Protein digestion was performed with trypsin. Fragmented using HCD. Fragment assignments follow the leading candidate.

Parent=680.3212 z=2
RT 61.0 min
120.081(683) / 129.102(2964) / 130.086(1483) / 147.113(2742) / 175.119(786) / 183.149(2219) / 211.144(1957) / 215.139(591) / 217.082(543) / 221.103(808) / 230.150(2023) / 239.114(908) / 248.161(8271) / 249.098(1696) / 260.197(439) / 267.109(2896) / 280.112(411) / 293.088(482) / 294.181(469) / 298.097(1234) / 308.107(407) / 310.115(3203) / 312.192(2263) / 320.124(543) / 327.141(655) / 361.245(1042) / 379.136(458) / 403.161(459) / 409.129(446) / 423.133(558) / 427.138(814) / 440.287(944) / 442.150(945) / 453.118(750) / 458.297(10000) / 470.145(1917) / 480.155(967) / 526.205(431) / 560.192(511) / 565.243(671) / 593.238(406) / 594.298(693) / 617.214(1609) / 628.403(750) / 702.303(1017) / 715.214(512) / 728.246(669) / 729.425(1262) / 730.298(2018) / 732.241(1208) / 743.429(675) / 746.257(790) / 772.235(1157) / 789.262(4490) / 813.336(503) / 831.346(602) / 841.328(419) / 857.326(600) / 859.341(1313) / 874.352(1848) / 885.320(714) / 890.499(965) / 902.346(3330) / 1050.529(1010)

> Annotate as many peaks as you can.
| m/z | ion |
|---|---|
| 147.113 | y1 +K |
| 248.161 | y2 +T |
| 361.245 | y3 +I |
| 458.297 | y4 +P |
| 628.403 | y6 +GI |
| 743.429 | y7 +D |
| 890.499 | y8 +F |
| 1050.529 | y9 +C(cam) |
| 594.298 | y10 2+ +H |
| 310.115 | b2 +(carb)-EH |
| 470.145 | b3 +C(cam) |
| 617.214 | b4 +F |
| 732.241 | b5 +D |
| 789.262 | b6 +G |
| 902.346 | b7 +I |
| 129.102 | y1-H2O |
| 130.086 | y1-NH3 |
| 230.150 | y2-H2O |
| 440.287 | y4-H2O |
| 442.150 | a3 |
| 874.352 | a7 |
| 183.149 | internal-IP-CO |
| 211.144 | internal-IP |
| 215.139 | internal-IT |
| 280.112 | internal-C(cam)F-CO |
| 294.181 | internal-PIT-H2O |
| 298.097 | internal-HC(cam) |
| 308.107 | internal-C(cam)F |
| 312.192 | internal-PIT |
| 320.124 | internal-FDG |
| 423.133 | internal-C(cam)FD |
| 480.155 | internal-C(cam)FDG |
| 560.192 | internal-HC(cam)FD |
| 120.081 | imm(F) |

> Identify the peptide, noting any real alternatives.
(carb)-EHC(cam)FDGIPITK (firm)

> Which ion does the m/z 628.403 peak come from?
At m/z 628.403: y6, corresponding to the last 6 residues (GIPITK), charge 1+.

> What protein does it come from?
Coronin-2B (CORO2B, Q9UQ03), residues 28 to 38.

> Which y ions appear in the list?
y1, y2, y3, y4, y6, y7, y8, y9 and y10.